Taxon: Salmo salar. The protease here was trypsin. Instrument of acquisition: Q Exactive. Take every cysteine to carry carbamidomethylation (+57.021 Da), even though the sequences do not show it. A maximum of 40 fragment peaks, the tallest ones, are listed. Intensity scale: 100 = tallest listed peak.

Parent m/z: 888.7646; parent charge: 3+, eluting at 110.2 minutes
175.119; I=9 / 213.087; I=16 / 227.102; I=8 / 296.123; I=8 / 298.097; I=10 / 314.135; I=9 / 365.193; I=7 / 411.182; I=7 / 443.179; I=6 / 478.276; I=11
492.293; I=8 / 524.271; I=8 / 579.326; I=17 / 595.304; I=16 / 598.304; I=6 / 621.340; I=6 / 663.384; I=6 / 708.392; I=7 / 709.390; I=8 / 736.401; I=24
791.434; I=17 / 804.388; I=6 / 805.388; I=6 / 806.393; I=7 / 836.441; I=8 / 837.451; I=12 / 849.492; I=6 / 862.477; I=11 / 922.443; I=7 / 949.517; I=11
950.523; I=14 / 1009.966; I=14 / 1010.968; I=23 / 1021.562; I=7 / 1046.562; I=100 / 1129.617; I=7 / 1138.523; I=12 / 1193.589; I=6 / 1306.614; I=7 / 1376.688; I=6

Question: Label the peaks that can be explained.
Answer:
y1 175.119
y4 492.293
y5 621.340
y7 791.434
y8 862.477
y9 949.517
y10 1046.562
y11 1193.589
b4 365.193
b5 478.276
b6 579.326
b9 922.443
b11 1138.523
b13-H2O 1306.614
internal PD 213.087
internal TPD-H2O 296.123
internal TPD 314.135

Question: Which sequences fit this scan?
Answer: {"GGLHITPDMSEVSFM[+15.9949]PSAGIEFVAR": "very high"}